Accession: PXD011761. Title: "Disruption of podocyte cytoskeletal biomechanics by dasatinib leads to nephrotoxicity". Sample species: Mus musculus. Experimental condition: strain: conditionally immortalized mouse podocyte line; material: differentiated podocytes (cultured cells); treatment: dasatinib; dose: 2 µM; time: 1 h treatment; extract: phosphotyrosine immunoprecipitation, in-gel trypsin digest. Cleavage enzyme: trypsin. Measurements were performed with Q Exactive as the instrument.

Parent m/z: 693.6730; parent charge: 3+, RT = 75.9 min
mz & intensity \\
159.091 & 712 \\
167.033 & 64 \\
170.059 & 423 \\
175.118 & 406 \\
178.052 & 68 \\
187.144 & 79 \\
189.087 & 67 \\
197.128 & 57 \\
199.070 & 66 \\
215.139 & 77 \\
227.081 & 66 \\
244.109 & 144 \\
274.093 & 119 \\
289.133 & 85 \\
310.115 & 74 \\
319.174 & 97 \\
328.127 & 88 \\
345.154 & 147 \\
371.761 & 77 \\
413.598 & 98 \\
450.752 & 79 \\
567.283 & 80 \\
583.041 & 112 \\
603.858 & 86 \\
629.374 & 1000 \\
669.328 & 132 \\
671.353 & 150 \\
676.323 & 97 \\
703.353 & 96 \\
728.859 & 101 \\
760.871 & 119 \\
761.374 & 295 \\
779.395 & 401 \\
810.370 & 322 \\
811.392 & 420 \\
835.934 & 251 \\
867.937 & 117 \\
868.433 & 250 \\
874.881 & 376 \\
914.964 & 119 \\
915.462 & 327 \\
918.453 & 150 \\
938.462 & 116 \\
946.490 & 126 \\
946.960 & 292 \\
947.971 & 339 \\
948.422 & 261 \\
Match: WGTLTDC(cam)VVM(ox)RDPQTKR, probability 99%
Mods: carbamidomethylation on C7 and oxidation on M10
Calculated mass: 2078.0037 Da
Bonds covered: 9 of 16
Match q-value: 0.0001
Precursor neutral mass: 2077.997 Da
Residues the ladder does not order: C7-M10, R11-D12, P13-K16
Assigned peaks: 159.091 is imm W | 175.118 is y1 | 187.144 is int. TL-CO | 197.128 is int. TL-H2O | 215.139 is int. TL | 244.109 is b2 | 345.154 is b3 | 450.752 is y7²⁺ | 629.374 is y5 | 671.353 is y11-CH4SO²⁺ | 703.353 is y11²⁺ | 760.871 is y12²⁺ | 779.395 is y13-CH4SO²⁺ | 811.392 is y13²⁺ | 835.934 is y14-CH4SO²⁺ | 867.937 is y14²⁺ | 914.964 is y16-CH4SO²⁺ | 918.453 is y15²⁺ | 938.462 is y16-NH3²⁺ | 946.960 is y16²⁺